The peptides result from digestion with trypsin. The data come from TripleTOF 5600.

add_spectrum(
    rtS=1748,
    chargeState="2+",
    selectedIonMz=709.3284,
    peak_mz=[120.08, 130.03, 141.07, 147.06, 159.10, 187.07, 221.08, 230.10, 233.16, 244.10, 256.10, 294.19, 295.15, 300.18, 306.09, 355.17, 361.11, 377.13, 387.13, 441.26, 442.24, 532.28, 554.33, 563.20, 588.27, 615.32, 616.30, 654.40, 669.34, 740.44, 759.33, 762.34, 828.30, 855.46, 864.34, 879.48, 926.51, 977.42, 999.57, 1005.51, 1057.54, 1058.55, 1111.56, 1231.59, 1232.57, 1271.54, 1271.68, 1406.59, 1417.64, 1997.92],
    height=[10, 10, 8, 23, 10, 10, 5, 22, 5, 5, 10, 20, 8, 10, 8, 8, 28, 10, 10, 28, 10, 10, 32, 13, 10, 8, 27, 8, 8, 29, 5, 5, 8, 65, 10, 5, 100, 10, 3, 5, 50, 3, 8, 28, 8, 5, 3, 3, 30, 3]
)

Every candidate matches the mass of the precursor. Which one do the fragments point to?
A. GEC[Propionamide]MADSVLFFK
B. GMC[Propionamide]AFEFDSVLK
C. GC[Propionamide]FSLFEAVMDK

GEC[Propionamide]MADSVLFFK, candidate A. Matches (b and y ions) = 14 for A, 1 for B and 1 for C.

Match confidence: 0.99
Assigned peaks: b2 = 187.07; y2 = 294.19; internal C[Propionamide]M = 306.09; b3 = 361.11; internal C[Propionamide]MA = 377.13; y3 = 441.26; y4 = 554.33; b5 = 563.20; y10^2 = 616.30; y6 = 740.44; y7 = 855.46; y8 = 926.51; b9 = 977.42; y9 = 1057.54; y10 = 1231.59; b11 = 1271.54